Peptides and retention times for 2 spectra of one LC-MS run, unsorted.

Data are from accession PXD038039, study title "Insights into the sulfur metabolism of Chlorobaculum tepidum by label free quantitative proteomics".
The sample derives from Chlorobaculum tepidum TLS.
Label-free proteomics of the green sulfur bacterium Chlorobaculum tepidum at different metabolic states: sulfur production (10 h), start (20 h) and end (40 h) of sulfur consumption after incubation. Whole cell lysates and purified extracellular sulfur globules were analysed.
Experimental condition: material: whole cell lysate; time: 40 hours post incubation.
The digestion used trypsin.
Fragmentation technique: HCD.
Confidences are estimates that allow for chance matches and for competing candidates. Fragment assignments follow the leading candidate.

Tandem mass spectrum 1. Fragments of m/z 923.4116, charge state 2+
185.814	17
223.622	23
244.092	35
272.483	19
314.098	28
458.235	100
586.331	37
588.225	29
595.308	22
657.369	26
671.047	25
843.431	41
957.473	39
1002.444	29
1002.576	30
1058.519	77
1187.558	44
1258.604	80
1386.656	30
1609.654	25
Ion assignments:
y4+: 458.235
y5+: 586.331
y6+: 657.369
y8+: 843.431
y9+: 957.473
y10+: 1058.519
y11+: 1187.558
y12+: 1258.604
y13+: 1386.656
b5+: 588.225
b3-H2O+: 314.098
internal-DQ: 244.092
Possible peptides:
1) DTDQQAETNGEAKPARD (0.99)
Elution time: 63.3 minutes

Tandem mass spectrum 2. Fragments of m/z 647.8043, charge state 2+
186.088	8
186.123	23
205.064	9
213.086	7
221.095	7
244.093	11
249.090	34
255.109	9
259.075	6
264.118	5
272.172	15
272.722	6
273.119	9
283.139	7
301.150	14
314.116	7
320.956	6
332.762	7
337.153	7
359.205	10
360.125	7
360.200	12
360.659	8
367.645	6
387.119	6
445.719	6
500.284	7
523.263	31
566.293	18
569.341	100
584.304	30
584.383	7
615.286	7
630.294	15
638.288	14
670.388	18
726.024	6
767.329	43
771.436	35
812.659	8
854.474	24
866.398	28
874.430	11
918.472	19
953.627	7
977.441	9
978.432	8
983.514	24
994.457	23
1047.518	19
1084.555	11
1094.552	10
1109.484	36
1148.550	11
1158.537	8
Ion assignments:
y3+: 360.200
y4+: 523.263
y5+: 638.288
y6+: 767.329
y7+: 866.398
y8+: 994.457
y9+: 1109.484
b2+: 186.123
b3+: 301.150
b3-H2O+: 283.139
Possible peptides:
1) GKDQVEDYANR (0.99)
Elution time: 55.4 minutes